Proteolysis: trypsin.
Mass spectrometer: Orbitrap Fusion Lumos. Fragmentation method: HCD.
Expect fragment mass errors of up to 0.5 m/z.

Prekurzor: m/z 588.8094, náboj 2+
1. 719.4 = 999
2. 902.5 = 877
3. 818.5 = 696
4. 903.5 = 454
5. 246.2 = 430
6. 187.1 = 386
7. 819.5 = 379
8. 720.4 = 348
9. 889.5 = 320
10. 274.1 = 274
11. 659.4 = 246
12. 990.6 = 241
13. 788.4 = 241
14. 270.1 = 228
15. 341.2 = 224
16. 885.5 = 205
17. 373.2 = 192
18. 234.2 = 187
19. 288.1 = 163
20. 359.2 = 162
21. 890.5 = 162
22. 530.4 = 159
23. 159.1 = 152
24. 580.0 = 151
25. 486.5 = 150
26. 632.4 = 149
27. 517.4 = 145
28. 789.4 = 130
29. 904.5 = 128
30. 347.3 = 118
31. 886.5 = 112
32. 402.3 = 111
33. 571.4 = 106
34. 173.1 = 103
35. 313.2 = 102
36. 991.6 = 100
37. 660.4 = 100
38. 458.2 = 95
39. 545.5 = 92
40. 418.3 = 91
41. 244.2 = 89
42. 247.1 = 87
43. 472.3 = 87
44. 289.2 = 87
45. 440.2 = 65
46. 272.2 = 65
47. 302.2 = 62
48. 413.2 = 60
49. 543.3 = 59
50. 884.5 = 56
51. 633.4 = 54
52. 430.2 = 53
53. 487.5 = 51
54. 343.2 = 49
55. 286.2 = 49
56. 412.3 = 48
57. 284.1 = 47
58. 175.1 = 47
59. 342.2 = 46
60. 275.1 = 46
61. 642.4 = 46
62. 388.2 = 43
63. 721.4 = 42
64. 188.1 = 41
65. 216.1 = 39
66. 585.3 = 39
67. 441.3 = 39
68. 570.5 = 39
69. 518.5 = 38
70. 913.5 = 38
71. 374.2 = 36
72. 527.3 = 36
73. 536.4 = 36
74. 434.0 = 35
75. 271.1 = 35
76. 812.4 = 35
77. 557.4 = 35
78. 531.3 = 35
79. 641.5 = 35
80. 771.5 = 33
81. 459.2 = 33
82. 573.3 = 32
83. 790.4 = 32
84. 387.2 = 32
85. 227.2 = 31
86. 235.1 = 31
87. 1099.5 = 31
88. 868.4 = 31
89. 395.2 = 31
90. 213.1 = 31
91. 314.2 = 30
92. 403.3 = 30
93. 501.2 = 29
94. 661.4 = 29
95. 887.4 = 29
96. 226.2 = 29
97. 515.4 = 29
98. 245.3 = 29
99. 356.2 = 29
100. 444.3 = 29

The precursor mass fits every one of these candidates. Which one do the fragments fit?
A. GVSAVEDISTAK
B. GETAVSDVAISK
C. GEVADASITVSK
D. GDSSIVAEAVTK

Answer B: GETAVSDVAISK. Matched b and y ion counts: 3 for A, 15 for B, 7 for C and 5 for D.

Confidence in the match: firm, 99%
Peak identities: 719.4 (y7+) | 818.5 (y8+) | 187.1 (b2+) | 819.5 (y8+ isotope) | 720.4 (y7+ isotope) | 889.5 (y9+) | 990.6 (y10+) | 270.1 (b3-H2O+) | 341.2 (b4-H2O+) | 234.2 (y2+) | 288.1 (b3+) | 359.2 (b4+) | 890.5 (y9+ isotope) | 159.1 (a2+) | 580.0 (precursor-H2O++) | 632.4 (y6+) | 517.4 (y5+) | 347.3 (y3+) | 991.6 (y10+ isotope) | 458.2 (b5+) | 418.3 (y4+) | 440.2 (b5-H2O+) | 633.4 (y6+ isotope) | 430.2 (a5+) | 642.4 (b7-H2O+) | 216.1 (y2-H2O+) | 518.5 (y5+ isotope) | 527.3 (b6-H2O+) | 812.4 (b9-H2O+) | 459.2 (b5+ isotope)